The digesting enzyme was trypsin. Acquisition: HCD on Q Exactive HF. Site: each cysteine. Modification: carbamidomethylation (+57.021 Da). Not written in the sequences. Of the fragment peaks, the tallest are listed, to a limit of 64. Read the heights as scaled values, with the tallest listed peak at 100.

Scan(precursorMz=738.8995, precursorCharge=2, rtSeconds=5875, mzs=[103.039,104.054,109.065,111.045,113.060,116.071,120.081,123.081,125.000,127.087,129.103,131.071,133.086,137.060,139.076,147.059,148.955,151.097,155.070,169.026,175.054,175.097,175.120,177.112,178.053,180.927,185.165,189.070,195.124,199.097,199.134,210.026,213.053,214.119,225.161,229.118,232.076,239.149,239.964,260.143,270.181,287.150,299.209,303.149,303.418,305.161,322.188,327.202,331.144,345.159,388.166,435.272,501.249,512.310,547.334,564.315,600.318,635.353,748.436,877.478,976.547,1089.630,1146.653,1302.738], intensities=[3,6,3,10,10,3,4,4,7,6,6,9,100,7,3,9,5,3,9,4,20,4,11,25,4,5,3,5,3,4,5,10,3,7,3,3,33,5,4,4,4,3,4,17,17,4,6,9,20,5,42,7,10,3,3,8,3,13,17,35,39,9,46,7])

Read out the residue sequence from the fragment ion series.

Precursor m/z = 738.8995, charge = 2+, neutral mass = 1475.784 Da.

y series | from C-terminus | start H2O + H+ (19.018):
y1 175.120: +156.102 = R
y2 322.188: +147.068 = F
y3 435.272: +113.084 = L/I
y4 564.315: +129.043 = E
y5 635.353: +71.038 = A
y6 748.436: +113.083 = L/I
y7 877.478: +129.042 = E
y8 976.547: +99.069 = V
y9 1089.630: +113.083 = L/I
y10 1146.653: +57.023 = G
y ion 1302.738: +156.085 = a gap, perhaps R, or G + V
Remainder from the last y ion to MH+: 174.05 = perhaps S + S

In the b series, reading runs from the N-terminus and begins at a proton (1.007):
b ion 175.054: +174.047 = perhaps S + S
b ion 232.076: +57.022 = G
b ion 331.144: +99.068 = V
b ion 388.166: +57.022 = G
b ion 501.249: +113.083 = L/I
b ion 600.318: +99.069 = V

Result: (174.047 Da)GVGLVELAELFR, incomplete where a mass is shown. I and L are not distinguished.

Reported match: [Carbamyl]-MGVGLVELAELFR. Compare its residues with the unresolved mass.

174.047 Da is [Carbamyl]-M, whose residues add up to 174.046.
The whole peptide comes to 1475.781 Da, against 1475.784 measured.

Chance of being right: 0.90
Peaks accounted for:
104.05	M immonium
120.08	F immonium
147.06	a1
175.05	b1
175.12	y1
214.12	int. GVG
229.12	int. VE
232.08	b2
270.18	int. VGL
303.15	a3
305.16	y2-NH3
322.19	y2
327.20	int. GVGL
331.14	b3
388.17	b4
435.27	y3
501.25	b5
564.32	y4
600.32	b6
635.35	y5
748.44	y6
877.48	y7
976.55	y8
1089.63	y9
1146.65	y10
1302.74	y12